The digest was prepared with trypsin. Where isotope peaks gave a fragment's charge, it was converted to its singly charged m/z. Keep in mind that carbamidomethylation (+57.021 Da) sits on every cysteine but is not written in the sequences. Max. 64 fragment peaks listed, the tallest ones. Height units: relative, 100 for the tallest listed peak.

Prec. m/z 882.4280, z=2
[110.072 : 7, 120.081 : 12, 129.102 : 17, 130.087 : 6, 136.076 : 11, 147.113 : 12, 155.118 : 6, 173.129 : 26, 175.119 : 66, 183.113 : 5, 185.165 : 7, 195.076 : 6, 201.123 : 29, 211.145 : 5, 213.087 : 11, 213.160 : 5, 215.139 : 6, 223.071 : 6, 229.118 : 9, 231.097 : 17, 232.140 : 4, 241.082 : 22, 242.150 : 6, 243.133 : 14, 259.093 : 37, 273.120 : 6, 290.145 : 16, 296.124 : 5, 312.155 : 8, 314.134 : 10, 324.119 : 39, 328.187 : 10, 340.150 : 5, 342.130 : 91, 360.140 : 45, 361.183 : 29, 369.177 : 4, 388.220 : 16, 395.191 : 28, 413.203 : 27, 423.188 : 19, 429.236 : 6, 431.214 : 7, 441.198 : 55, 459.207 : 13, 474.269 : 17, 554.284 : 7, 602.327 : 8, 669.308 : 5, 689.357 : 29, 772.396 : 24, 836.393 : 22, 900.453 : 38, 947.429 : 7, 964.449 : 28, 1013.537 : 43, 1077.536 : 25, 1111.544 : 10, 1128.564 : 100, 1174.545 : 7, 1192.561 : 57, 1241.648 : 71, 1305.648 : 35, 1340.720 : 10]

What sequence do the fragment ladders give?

Since the precursor at m/z 882.4280 has charge 2+, its neutral mass is 1762.841 Da.

In the y series, reading runs from the C-terminus and begins at water plus a proton (19.018):
y1 175.119: +156.101 = R
y2 290.145: +115.026 = D
y3 361.183: +71.038 = A
y4 474.269: +113.086 = L/I
y5 602.327: +128.058 = Q
y6 689.357: +87.030 = S
y7 836.393: +147.036 = M(+15.99)
y8 964.449: +128.056 = Q
y9 1077.536: +113.087 = L/I
y10 1192.561: +115.025 = D
y11 1305.648: +113.087 = L/I
Subtract the last y ion from the whole peptide (MH+): 458.20 = a gap of unknown composition

The b-ion series, read from the N-terminus, with a start of 1.007 (one proton):
b2 259.093: +258.086 = a mass that would fit E + E
b3 360.140: +101.047 = T
b4 459.207: +99.067 = V

Together the steps give (258.086 Da)TVLDLQM[Oxidation]SQLADR, with each open stretch written as its mass. L = Leu or Ile.

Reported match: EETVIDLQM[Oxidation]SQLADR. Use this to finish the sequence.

258.086 = EE (calculated 258.085)
Total: 1762.841 Da calculated, 1762.841 Da from the precursor.

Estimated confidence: near certain
Peaks accounted for: 175.12 [y1], 290.15 [y2], 361.18 [y3], 474.27 [y4], 602.33 [y5], 689.36 [y6], 836.39 [y7], 964.45 [y8], 1077.54 [y9], 1192.56 [y10], 1305.65 [y11], 259.09 [b2], 360.14 [b3], 459.21 [b4], 273.12 [y2-NH3], 772.40 [y7-CH4SO], 900.45 [y8-CH4SO], 947.43 [y8-NH3], 1013.54 [y9-CH4SO], 1128.56 [y10-CH4SO], 1174.55 [y10-H2O], 1241.65 [y11-CH4SO], 1340.72 [y12-CH4SO], 241.08 [b2-H2O], 342.13 [b3-H2O], 441.20 [b4-H2O], 554.28 [b5-H2O], 669.31 [b6-H2O], 231.10 [a2], 431.21 [a4], 173.13 [internal TV-CO], 183.11 [internal TV-H2O], 185.17 [internal VI-CO], 201.12 [internal TV], 213.16 [internal VI], 229.12 [internal ID], 242.15 [internal LQ], 328.19 [internal VID], 429.24 [internal TVID]